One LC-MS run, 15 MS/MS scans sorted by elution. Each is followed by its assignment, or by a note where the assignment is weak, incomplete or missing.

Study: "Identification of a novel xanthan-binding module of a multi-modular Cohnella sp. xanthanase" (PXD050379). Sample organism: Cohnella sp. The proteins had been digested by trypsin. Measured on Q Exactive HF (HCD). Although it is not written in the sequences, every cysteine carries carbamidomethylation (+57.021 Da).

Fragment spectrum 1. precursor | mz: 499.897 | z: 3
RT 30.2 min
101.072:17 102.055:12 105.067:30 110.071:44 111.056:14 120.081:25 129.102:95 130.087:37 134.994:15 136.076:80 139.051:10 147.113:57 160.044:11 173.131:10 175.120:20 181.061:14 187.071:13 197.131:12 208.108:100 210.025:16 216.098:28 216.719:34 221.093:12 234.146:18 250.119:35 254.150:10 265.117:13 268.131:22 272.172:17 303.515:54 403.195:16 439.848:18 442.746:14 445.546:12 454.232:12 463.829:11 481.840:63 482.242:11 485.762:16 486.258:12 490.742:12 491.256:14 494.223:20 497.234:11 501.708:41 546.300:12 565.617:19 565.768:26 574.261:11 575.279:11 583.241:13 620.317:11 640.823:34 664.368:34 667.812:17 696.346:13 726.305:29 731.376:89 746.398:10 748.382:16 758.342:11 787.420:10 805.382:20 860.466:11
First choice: YGFHGTSHDYVSK (prob. 95%)
Modifications: none | Theoretical neutral mass: 1496.6684 Da | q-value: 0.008 | Observed mass: 1496.669 Da
Ion assignments:
101.072:17[none] 102.055:12[none] 105.067:30[none] 110.071:44[imm(H)] 111.056:14[none] 120.081:25[imm(F)] 129.102:95[y1-H2O] 130.087:37[y1-NH3] 134.994:15[none] 136.076:80[imm(Y)] 139.051:10[none] 147.113:57[y1] 160.044:11[none] 173.131:10[none] 175.120:20[none] 181.061:14[none] 187.071:13[none] 197.131:12[none] 208.108:100[none] 210.025:16[none] 216.098:28[none] 216.719:34[none] 221.093:12[b2] 234.146:18[y2] 250.119:35[none] 254.150:10[none] 265.117:13[none] 268.131:22[none] 272.172:17[none] 303.515:54[none] 403.195:16[none] 439.848:18[none] 442.746:14[none] 445.546:12[y12 3+] 454.232:12[none] 463.829:11[none] 481.840:63[none] 482.242:11[none] 485.762:16[none] 486.258:12[none] 490.742:12[none] 491.256:14[none] 494.223:20[prec-NH3 3+] 497.234:11[y9 2+] 501.708:41[b9 2+] 546.300:12[none] 565.617:19[none] 565.768:26[y10 2+] 574.261:11[none] 575.279:11[none] 583.241:13[b10 2+] 620.317:11[none] 640.823:34[none] 664.368:34[none] 667.812:17[y12 2+] 696.346:13[none] 726.305:29[none] 731.376:89[none] 746.398:10[none] 748.382:16[none] 758.342:11[none] 787.420:10[none] 805.382:20[none] 860.466:11[none]

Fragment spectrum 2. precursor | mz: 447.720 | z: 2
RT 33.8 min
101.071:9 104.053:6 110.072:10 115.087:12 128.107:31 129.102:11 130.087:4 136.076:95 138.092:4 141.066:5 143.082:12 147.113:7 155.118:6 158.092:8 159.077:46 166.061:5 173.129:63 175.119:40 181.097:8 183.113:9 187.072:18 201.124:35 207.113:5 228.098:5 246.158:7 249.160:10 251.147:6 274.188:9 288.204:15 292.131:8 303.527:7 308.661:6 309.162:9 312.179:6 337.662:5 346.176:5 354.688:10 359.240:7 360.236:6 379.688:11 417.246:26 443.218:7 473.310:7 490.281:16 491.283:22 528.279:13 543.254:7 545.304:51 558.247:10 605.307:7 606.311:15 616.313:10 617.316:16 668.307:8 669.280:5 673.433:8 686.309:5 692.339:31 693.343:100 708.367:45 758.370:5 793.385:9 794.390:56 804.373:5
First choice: DAYQELR (prob. 90%)
Modifications: none | Theoretical neutral mass: 893.4243 Da | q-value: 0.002 | Observed mass: 893.425 Da
Ion assignments:
101.071:9[imm(Q)] 104.053:6[none] 110.072:10[none] 115.087:12[none] 128.107:31[none] 129.102:11[none] 130.087:4[none] 136.076:95[imm(Y)] 138.092:4[none] 141.066:5[none] 143.082:12[none] 147.113:7[none] 155.118:6[none] 158.092:8[y1-NH3] 159.077:46[a2] 166.061:5[none] 173.129:63[none] 175.119:40[y1] 181.097:8[none] 183.113:9[none] 187.072:18[b2] 201.124:35[none] 207.113:5[none] 228.098:5[none] 246.158:7[none] 249.160:10[none] 251.147:6[none] 274.188:9[none] 288.204:15[y2] 292.131:8[none] 303.527:7[none] 308.661:6[none] 309.162:9[none] 312.179:6[none] 337.662:5[none] 346.176:5[y5-NH3 2+] 354.688:10[y5 2+] 359.240:7[none] 360.236:6[none] 379.688:11[none] 417.246:26[y3] 443.218:7[none] 473.310:7[none] 490.281:16[none] 491.283:22[none] 528.279:13[y4-NH3] 543.254:7[none] 545.304:51[y4] 558.247:10[none] 605.307:7[none] 606.311:15[none] 616.313:10[none] 617.316:16[none] 668.307:8[none] 669.280:5[none] 673.433:8[none] 686.309:5[none] 692.339:31[none] 693.343:100[none] 708.367:45[y5] 758.370:5[none] 793.385:9[none] 794.390:56[none] 804.373:5[none]
Another precursor seems to contribute: LHEYLQDMHR, 3+, precursor 447.88. Ions: y2 (312.179), y3 (443.218), b4 (543.254), y4 (558.247), y5 (686.309)

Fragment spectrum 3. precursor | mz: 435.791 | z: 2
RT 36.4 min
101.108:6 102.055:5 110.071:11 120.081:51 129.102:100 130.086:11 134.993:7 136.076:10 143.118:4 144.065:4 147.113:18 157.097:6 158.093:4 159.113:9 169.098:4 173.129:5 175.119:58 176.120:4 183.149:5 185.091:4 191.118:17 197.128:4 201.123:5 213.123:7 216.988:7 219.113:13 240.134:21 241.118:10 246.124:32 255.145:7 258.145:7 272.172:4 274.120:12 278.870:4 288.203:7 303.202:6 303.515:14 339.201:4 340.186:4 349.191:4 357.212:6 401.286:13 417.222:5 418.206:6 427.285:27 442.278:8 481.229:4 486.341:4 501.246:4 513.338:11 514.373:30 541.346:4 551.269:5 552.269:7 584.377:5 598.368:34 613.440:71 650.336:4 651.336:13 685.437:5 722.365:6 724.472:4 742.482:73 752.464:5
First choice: KEVIILR (prob. 99%)
Modifications: none | Theoretical neutral mass: 869.5698 Da | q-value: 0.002 | Observed mass: 869.567 Da
Ion assignments:
101.108:6[a1] 102.055:5[imm(E)] 110.071:11[none] 120.081:51[none] 129.102:100[none] 130.086:11[none] 134.993:7[none] 136.076:10[none] 143.118:4[none] 144.065:4[none] 147.113:18[none] 157.097:6[none] 158.093:4[y1-NH3] 159.113:9[none] 169.098:4[none] 173.129:5[none] 175.119:58[y1] 176.120:4[y1 M+1] 183.149:5[none] 185.091:4[none] 191.118:17[none] 197.128:4[none] 201.123:5[none] 213.123:7[none] 216.988:7[none] 219.113:13[none] 240.134:21[b2-H2O] 241.118:10[b2-NH3] 246.124:32[none] 255.145:7[none] 258.145:7[b2] 272.172:4[none] 274.120:12[none] 278.870:4[none] 288.203:7[y2] 303.202:6[none] 303.515:14[none] 339.201:4[b3-H2O] 340.186:4[b3-NH3] 349.191:4[none] 357.212:6[b3] 401.286:13[y3] 417.222:5[none] 418.206:6[none] 427.285:27[prec-NH3 2+] 442.278:8[none] 481.229:4[none] 486.341:4[none] 501.246:4[none] 513.338:11[none] 514.373:30[y4] 541.346:4[none] 551.269:5[none] 552.269:7[none] 584.377:5[none] 598.368:34[none] 613.440:71[y5] 650.336:4[none] 651.336:13[none] 685.437:5[none] 722.365:6[none] 724.472:4[y6-H2O] 742.482:73[y6] 752.464:5[none]

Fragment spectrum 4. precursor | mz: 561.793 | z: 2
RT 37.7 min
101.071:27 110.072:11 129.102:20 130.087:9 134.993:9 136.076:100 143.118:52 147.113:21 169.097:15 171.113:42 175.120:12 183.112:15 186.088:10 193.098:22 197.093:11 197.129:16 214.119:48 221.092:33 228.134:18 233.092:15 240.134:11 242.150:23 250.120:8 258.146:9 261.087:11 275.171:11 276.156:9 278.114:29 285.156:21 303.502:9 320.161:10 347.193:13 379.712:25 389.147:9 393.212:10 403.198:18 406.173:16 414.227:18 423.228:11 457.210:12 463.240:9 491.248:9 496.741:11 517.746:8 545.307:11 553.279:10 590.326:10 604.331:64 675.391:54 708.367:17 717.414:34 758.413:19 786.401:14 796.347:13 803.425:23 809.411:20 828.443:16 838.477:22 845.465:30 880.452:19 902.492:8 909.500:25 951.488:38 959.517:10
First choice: GYVQIATDGAK (prob. 75%)
Observed mass: 1121.571 Da
Ion assignments:
101.071:27[imm(Q)] 110.072:11[none] 129.102:20[y1-H2O] 130.087:9[y1-NH3] 134.993:9[none] 136.076:100[imm(Y)] 143.118:52[none] 147.113:21[y1] 169.097:15[none] 171.113:42[none] 175.120:12[none] 183.112:15[none] 186.088:10[none] 193.098:22[a2] 197.093:11[none] 197.129:16[none] 214.119:48[none] 221.092:33[b2] 228.134:18[none] 233.092:15[none] 240.134:11[none] 242.150:23[none] 250.120:8[none] 258.146:9[y3-NH3] 261.087:11[none] 275.171:11[y3] 276.156:9[none] 278.114:29[none] 285.156:21[none] 303.502:9[none] 320.161:10[b3] 347.193:13[none] 379.712:25[none] 389.147:9[none] 393.212:10[y8-H2O 2+] 403.198:18[none] 406.173:16[none] 414.227:18[none] 423.228:11[none] 457.210:12[none] 463.240:9[none] 491.248:9[y5] 496.741:11[none] 517.746:8[none] 545.307:11[none] 553.279:10[prec-NH3 2+] 590.326:10[none] 604.331:64[none] 675.391:54[none] 708.367:17[none] 717.414:34[none] 758.413:19[none] 786.401:14[y8-NH3] 796.347:13[none] 803.425:23[y8] 809.411:20[none] 828.443:16[none] 838.477:22[none] 845.465:30[none] 880.452:19[none] 902.492:8[y9] 909.500:25[none] 951.488:38[none] 959.517:10[none]

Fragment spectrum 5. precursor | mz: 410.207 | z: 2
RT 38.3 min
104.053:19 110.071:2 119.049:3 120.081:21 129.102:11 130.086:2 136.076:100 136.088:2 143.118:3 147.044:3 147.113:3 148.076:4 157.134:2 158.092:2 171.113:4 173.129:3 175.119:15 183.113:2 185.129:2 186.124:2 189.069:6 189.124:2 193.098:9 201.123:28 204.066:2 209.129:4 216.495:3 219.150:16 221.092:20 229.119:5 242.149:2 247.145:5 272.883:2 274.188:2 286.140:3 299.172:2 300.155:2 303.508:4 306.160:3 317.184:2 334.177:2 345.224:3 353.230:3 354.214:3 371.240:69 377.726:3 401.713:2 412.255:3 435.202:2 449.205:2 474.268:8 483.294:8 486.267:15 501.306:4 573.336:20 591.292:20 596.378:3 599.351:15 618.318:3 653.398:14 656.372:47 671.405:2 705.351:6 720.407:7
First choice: DIGVEMR (prob. 60%)
Observed mass: 818.399 Da
Ion assignments:
104.053:19[imm(M)] 110.071:2[none] 119.049:3[none] 120.081:21[none] 129.102:11[none] 130.086:2[none] 136.076:100[none] 136.088:2[none] 143.118:3[none] 147.044:3[none] 147.113:3[none] 148.076:4[none] 157.134:2[none] 158.092:2[y1-NH3] 171.113:4[none] 173.129:3[none] 175.119:15[y1] 183.113:2[none] 185.129:2[none] 186.124:2[none] 189.069:6[none] 189.124:2[none] 193.098:9[none] 201.123:28[a2] 204.066:2[none] 209.129:4[none] 216.495:3[none] 219.150:16[none] 221.092:20[none] 229.119:5[b2] 242.149:2[none] 247.145:5[none] 272.883:2[none] 274.188:2[none] 286.140:3[b3] 299.172:2[none] 300.155:2[none] 303.508:4[none] 306.160:3[y2] 317.184:2[none] 334.177:2[none] 345.224:3[none] 353.230:3[none] 354.214:3[none] 371.240:69[none] 377.726:3[none] 401.713:2[none] 412.255:3[none] 435.202:2[y3] 449.205:2[none] 474.268:8[none] 483.294:8[none] 486.267:15[none] 501.306:4[none] 573.336:20[none] 591.292:20[y5] 596.378:3[none] 599.351:15[none] 618.318:3[none] 653.398:14[none] 656.372:47[none] 671.405:2[none] 705.351:6[none] 720.407:7[none]

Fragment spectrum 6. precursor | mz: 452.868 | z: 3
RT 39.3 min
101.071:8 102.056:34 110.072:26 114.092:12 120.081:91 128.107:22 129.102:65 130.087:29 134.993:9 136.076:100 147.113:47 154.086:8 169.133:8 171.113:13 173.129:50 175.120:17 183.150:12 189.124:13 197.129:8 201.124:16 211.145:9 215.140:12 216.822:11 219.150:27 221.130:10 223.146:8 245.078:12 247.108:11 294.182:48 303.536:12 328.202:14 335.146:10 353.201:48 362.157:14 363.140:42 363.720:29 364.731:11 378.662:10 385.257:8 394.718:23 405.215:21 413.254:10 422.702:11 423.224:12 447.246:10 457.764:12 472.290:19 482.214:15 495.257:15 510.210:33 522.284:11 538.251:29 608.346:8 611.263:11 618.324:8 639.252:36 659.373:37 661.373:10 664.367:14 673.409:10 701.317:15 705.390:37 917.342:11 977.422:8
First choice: QNHFEYDEFK (prob. 98%)
Modifications: none | Theoretical neutral mass: 1355.5782 Da | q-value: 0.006 | Observed mass: 1355.582 Da
Ion assignments:
101.071:8[a1] 102.056:34[imm(E)] 110.072:26[imm(H)] 114.092:12[none] 120.081:91[imm(F)] 128.107:22[none] 129.102:65[y1-H2O] 130.087:29[y1-NH3] 134.993:9[none] 136.076:100[imm(Y)] 147.113:47[y1] 154.086:8[none] 169.133:8[none] 171.113:13[none] 173.129:50[none] 175.120:17[none] 183.150:12[none] 189.124:13[none] 197.129:8[none] 201.124:16[none] 211.145:9[none] 215.140:12[none] 216.822:11[none] 219.150:27[none] 221.130:10[none] 223.146:8[none] 245.078:12[internal DE] 247.108:11[none] 294.182:48[y2] 303.536:12[none] 328.202:14[none] 335.146:10[none] 353.201:48[none] 362.157:14[b3-H2O] 363.140:42[b3-NH3] 363.720:29[none] 364.731:11[none] 378.662:10[none] 385.257:8[none] 394.718:23[none] 405.215:21[y3-H2O] 413.254:10[none] 422.702:11[none] 423.224:12[y3] 447.246:10[none] 457.764:12[none] 472.290:19[none] 482.214:15[none] 495.257:15[none] 510.210:33[b4-NH3] 522.284:11[none] 538.251:29[y4] 608.346:8[none] 611.263:11[none] 618.324:8[none] 639.252:36[b5-NH3] 659.373:37[none] 661.373:10[none] 664.367:14[none] 673.409:10[none] 701.317:15[y5] 705.390:37[none] 917.342:11[b7-NH3] 977.422:8[y7]

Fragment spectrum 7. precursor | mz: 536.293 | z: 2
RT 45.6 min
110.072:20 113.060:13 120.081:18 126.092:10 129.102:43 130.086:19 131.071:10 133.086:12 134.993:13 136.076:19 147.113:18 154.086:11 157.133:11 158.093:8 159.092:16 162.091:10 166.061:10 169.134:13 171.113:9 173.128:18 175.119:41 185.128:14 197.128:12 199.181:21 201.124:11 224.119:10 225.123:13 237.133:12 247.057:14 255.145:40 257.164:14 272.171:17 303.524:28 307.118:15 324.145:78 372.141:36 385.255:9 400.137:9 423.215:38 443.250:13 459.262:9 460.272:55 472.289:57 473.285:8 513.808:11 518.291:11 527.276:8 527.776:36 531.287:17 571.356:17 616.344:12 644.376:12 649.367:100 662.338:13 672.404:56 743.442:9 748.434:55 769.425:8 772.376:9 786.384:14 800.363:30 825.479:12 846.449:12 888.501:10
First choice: WHVPTYLR (prob. 70%)
Observed mass: 1070.571 Da
Ion assignments:
110.072:20[imm(H)] 113.060:13[none] 120.081:18[none] 126.092:10[none] 129.102:43[none] 130.086:19[none] 131.071:10[none] 133.086:12[none] 134.993:13[none] 136.076:19[imm(Y)] 147.113:18[none] 154.086:11[none] 157.133:11[none] 158.093:8[y1-NH3] 159.092:16[imm(W)] 162.091:10[none] 166.061:10[none] 169.134:13[none] 171.113:9[none] 173.128:18[none] 175.119:41[y1] 185.128:14[none] 197.128:12[none] 199.181:21[none] 201.124:11[none] 224.119:10[none] 225.123:13[none] 237.133:12[none] 247.057:14[none] 255.145:40[none] 257.164:14[none] 272.171:17[none] 303.524:28[none] 307.118:15[none] 324.145:78[b2] 372.141:36[none] 385.255:9[none] 400.137:9[none] 423.215:38[b3] 443.250:13[y7 2+] 459.262:9[none] 460.272:55[none] 472.289:57[none] 473.285:8[none] 513.808:11[none] 518.291:11[none] 527.276:8[none] 527.776:36[prec-NH3 2+] 531.287:17[none] 571.356:17[none] 616.344:12[none] 644.376:12[none] 649.367:100[y5] 662.338:13[none] 672.404:56[none] 743.442:9[none] 748.434:55[y6] 769.425:8[none] 772.376:9[none] 786.384:14[none] 800.363:30[none] 825.479:12[none] 846.449:12[none] 888.501:10[none]

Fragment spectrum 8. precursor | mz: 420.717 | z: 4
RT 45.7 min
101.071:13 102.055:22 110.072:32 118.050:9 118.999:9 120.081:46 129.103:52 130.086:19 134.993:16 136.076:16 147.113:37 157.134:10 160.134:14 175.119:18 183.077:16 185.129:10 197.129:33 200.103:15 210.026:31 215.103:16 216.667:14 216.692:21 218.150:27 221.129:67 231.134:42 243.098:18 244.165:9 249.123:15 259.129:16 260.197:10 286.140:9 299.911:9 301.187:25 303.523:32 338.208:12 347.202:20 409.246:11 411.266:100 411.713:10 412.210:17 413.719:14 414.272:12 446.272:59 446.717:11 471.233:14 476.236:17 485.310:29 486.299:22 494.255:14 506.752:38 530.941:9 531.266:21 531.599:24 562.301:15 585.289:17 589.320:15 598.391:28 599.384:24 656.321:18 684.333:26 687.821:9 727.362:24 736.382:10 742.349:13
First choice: AQLDEHLHFLEEAK (prob. 99%)
Modifications: none | Theoretical neutral mass: 1678.8315 Da | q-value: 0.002 | Observed mass: 1678.839 Da
Ion assignments:
101.071:13[imm(Q)] 102.055:22[imm(E)] 110.072:32[imm(H)] 118.050:9[none] 118.999:9[none] 120.081:46[imm(F)] 129.103:52[y1-H2O] 130.086:19[y1-NH3] 134.993:16[none] 136.076:16[none] 147.113:37[y1] 157.134:10[none] 160.134:14[none] 175.119:18[none] 183.077:16[b2-NH3] 185.129:10[none] 197.129:33[none] 200.103:15[b2] 210.026:31[none] 215.103:16[none] 216.667:14[none] 216.692:21[none] 218.150:27[y2] 221.129:67[none] 231.134:42[none] 243.098:18[none] 244.165:9[none] 249.123:15[none] 259.129:16[none] 260.197:10[none] 286.140:9[none] 299.911:9[none] 301.187:25[none] 303.523:32[none] 338.208:12[none] 347.202:20[none] 409.246:11[none] 411.266:100[none] 411.713:10[none] 412.210:17[none] 413.719:14[none] 414.272:12[none] 446.272:59[none] 446.717:11[none] 471.233:14[none] 476.236:17[y4] 485.310:29[none] 486.299:22[none] 494.255:14[y12 3+] 506.752:38[none] 530.941:9[none] 531.266:21[none] 531.599:24[none] 562.301:15[y9 2+] 585.289:17[none] 589.320:15[y5] 598.391:28[none] 599.384:24[none] 656.321:18[none] 684.333:26[y11 2+] 687.821:9[none] 727.362:24[none] 736.382:10[y6] 742.349:13[none]

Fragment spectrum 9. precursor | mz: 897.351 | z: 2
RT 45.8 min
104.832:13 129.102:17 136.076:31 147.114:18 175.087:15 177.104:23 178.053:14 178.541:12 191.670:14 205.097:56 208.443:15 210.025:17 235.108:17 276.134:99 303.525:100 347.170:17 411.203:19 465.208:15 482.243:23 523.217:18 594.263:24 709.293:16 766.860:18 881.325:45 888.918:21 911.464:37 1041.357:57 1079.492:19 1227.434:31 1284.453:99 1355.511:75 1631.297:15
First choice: GFAYAGWCGDDACESK (prob. 99%)
Modifications: only the fixed ones | Theoretical neutral mass: 1792.6821 Da | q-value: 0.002 | Observed mass: 1792.687 Da
Ion assignments:
104.832:13[none] 129.102:17[y1-H2O] 136.076:31[imm(Y)] 147.114:18[y1] 175.087:15[none] 177.104:23[a2] 178.053:14[none] 178.541:12[none] 191.670:14[none] 205.097:56[b2] 208.443:15[none] 210.025:17[none] 235.108:17[internal AY] 276.134:99[b3] 303.525:100[none] 347.170:17[none] 411.203:19[none] 465.208:15[none] 482.243:23[none] 523.217:18[y4] 594.263:24[y5] 709.293:16[y6] 766.860:18[none] 881.325:45[y8] 888.918:21[none] 911.464:37[none] 1041.357:57[y9] 1079.492:19[none] 1227.434:31[y10] 1284.453:99[y11] 1355.511:75[y12] 1631.297:15[none]

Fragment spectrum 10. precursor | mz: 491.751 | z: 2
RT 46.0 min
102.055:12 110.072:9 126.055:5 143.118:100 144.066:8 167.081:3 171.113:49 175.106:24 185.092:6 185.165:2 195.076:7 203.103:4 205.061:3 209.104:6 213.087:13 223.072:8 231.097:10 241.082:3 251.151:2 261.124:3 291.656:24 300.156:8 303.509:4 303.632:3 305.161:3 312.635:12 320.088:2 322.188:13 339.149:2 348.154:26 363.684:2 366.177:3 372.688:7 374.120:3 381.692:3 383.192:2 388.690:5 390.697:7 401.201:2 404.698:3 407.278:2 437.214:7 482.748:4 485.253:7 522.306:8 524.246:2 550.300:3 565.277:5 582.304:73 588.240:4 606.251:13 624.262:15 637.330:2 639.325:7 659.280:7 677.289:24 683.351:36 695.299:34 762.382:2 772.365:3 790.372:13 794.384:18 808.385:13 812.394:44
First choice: GIEFVDFR (prob. 50%)
Observed mass: 981.487 Da
Ion assignments:
102.055:12[imm(E)] 110.072:9[none] 126.055:5[none] 143.118:100[a2] 144.066:8[none] 167.081:3[none] 171.113:49[b2] 175.106:24[none] 185.092:6[none] 185.165:2[none] 195.076:7[none] 203.103:4[none] 205.061:3[none] 209.104:6[none] 213.087:13[none] 223.072:8[none] 231.097:10[none] 241.082:3[none] 251.151:2[none] 261.124:3[none] 291.656:24[none] 300.156:8[b3] 303.509:4[none] 303.632:3[none] 305.161:3[y2-NH3] 312.635:12[none] 320.088:2[none] 322.188:13[y2] 339.149:2[none] 348.154:26[none] 363.684:2[none] 366.177:3[none] 372.688:7[none] 374.120:3[none] 381.692:3[none] 383.192:2[none] 388.690:5[none] 390.697:7[none] 401.201:2[none] 404.698:3[none] 407.278:2[none] 437.214:7[y3] 482.748:4[prec-H2O 2+] 485.253:7[none] 522.306:8[none] 524.246:2[none] 550.300:3[none] 565.277:5[none] 582.304:73[none] 588.240:4[none] 606.251:13[none] 624.262:15[none] 637.330:2[none] 639.325:7[none] 659.280:7[none] 677.289:24[none] 683.351:36[y5] 695.299:34[none] 762.382:2[none] 772.365:3[none] 790.372:13[b7-H2O] 794.384:18[y6-H2O] 808.385:13[b7] 812.394:44[y6]

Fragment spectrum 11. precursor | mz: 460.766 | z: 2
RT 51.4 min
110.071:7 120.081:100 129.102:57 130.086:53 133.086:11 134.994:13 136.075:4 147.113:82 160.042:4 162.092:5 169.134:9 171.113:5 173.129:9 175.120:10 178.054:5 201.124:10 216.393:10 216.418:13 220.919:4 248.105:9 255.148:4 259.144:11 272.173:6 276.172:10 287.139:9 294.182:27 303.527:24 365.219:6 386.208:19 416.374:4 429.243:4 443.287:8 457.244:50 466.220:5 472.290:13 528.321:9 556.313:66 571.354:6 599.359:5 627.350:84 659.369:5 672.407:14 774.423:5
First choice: KIAGADAFK (prob. 30%)
Observed mass: 919.517 Da
Ion assignments:
110.071:7[none] 120.081:100[imm(F)] 129.102:57[y1-H2O] 130.086:53[y1-NH3] 133.086:11[none] 134.994:13[none] 136.075:4[none] 147.113:82[y1] 160.042:4[none] 162.092:5[none] 169.134:9[none] 171.113:5[none] 173.129:9[none] 175.120:10[none] 178.054:5[none] 201.124:10[none] 216.393:10[none] 216.418:13[none] 220.919:4[none] 248.105:9[none] 255.148:4[none] 259.144:11[none] 272.173:6[none] 276.172:10[y2-H2O] 287.139:9[none] 294.182:27[y2] 303.527:24[none] 365.219:6[y3] 386.208:19[none] 416.374:4[none] 429.243:4[none] 443.287:8[none] 457.244:50[none] 466.220:5[none] 472.290:13[none] 528.321:9[none] 556.313:66[b6] 571.354:6[none] 599.359:5[none] 627.350:84[b7] 659.369:5[none] 672.407:14[none] 774.423:5[b8]

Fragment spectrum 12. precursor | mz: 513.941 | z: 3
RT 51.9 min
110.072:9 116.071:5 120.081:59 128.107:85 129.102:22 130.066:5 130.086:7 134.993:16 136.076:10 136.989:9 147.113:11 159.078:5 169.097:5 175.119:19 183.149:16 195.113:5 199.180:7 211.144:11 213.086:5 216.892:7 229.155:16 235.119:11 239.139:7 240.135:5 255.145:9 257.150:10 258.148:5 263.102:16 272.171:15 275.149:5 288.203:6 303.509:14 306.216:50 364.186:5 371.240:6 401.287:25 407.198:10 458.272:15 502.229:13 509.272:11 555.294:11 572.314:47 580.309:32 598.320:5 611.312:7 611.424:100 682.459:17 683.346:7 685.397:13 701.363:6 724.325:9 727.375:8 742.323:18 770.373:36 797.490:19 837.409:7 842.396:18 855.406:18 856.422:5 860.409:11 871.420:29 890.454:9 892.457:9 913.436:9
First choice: HPYTWGLLNSVPR (prob. 99%)
Modifications: none | Theoretical neutral mass: 1538.7994 Da | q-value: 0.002 | Observed mass: 1538.801 Da
Ion assignments:
110.072:9[imm(H)] 116.071:5[none] 120.081:59[none] 128.107:85[none] 129.102:22[none] 130.066:5[none] 130.086:7[none] 134.993:16[none] 136.076:10[imm(Y)] 136.989:9[none] 147.113:11[none] 159.078:5[none] 169.097:5[none] 175.119:19[y1] 183.149:16[none] 195.113:5[none] 199.180:7[none] 211.144:11[none] 213.086:5[none] 216.892:7[none] 229.155:16[none] 235.119:11[b2] 239.139:7[none] 240.135:5[none] 255.145:9[y2-NH3] 257.150:10[none] 258.148:5[none] 263.102:16[none] 272.171:15[y2] 275.149:5[none] 288.203:6[none] 303.509:14[none] 306.216:50[none] 364.186:5[none] 371.240:6[y3] 401.287:25[none] 407.198:10[none] 458.272:15[y4] 502.229:13[none] 509.272:11[none] 555.294:11[y5-NH3] 572.314:47[y5] 580.309:32[none] 598.320:5[none] 611.312:7[none] 611.424:100[none] 682.459:17[none] 683.346:7[b12 2+] 685.397:13[y6] 701.363:6[none] 724.325:9[b6-H2O] 727.375:8[none] 742.323:18[b6] 770.373:36[none] 797.490:19[none] 837.409:7[b7-H2O] 842.396:18[none] 855.406:18[b7] 856.422:5[none] 860.409:11[none] 871.420:29[none] 890.454:9[none] 892.457:9[none] 913.436:9[none]

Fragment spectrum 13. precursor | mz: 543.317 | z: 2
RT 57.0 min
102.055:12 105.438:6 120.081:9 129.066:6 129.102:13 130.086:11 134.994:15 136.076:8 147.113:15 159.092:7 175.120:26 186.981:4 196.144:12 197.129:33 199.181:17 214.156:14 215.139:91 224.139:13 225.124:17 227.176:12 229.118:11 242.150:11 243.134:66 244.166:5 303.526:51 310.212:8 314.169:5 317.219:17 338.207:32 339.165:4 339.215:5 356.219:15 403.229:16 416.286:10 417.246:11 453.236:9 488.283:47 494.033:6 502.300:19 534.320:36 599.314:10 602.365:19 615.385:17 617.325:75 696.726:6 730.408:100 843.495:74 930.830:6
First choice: ELLLEALER (prob. 95%)
Modifications: none | Theoretical neutral mass: 1084.6128 Da | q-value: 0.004 | Observed mass: 1084.619 Da
Ion assignments:
102.055:12[a1] 105.438:6[none] 120.081:9[none] 129.066:6[none] 129.102:13[none] 130.086:11[none] 134.994:15[none] 136.076:8[none] 147.113:15[none] 159.092:7[none] 175.120:26[y1] 186.981:4[none] 196.144:12[none] 197.129:33[none] 199.181:17[internal LL-CO] 214.156:14[none] 215.139:91[a2] 224.139:13[none] 225.124:17[b2-H2O] 227.176:12[internal LL] 229.118:11[none] 242.150:11[none] 243.134:66[b2] 244.166:5[none] 303.526:51[none] 310.212:8[none] 314.169:5[internal LEA] 317.219:17[none] 338.207:32[b3-H2O] 339.165:4[none] 339.215:5[none] 356.219:15[b3] 403.229:16[none] 416.286:10[none] 417.246:11[y3] 453.236:9[none] 488.283:47[y4] 494.033:6[none] 502.300:19[none] 534.320:36[none] 599.314:10[y5-H2O] 602.365:19[none] 615.385:17[none] 617.325:75[y5] 696.726:6[none] 730.408:100[y6] 843.495:74[y7] 930.830:6[none]

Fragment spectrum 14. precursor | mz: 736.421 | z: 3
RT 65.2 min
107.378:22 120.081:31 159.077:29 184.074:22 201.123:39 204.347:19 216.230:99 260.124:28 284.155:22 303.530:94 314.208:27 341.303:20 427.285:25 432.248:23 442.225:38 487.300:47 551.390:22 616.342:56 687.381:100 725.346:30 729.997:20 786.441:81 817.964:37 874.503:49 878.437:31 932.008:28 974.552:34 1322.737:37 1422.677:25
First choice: TGTSIILITHDLGVVAELAQR (prob. 90%)
Modifications: none | Theoretical neutral mass: 2206.2321 Da | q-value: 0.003 | Observed mass: 2206.241 Da
Ion assignments:
107.378:22[none] 120.081:31[none] 159.077:29[b2] 184.074:22[none] 201.123:39[internal SI] 204.347:19[none] 216.230:99[none] 260.124:28[b3] 284.155:22[none] 303.530:94[none] 314.208:27[internal SII] 341.303:20[none] 427.285:25[none] 432.248:23[none] 442.225:38[b5-H2O] 487.300:47[y4] 551.390:22[none] 616.342:56[y5] 687.381:100[y6] 725.346:30[none] 729.997:20[none] 786.441:81[y7] 817.964:37[y15 2+] 874.503:49[y16 2+] 878.437:31[none] 932.008:28[none] 974.552:34[y18 2+] 1322.737:37[b13] 1422.677:25[none]

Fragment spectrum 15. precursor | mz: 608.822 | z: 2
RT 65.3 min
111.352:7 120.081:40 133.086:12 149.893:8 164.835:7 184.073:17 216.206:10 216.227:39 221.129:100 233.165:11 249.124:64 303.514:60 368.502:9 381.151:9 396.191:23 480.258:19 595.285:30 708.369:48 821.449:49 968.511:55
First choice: no reliable match
Observed mass: 1215.629 Da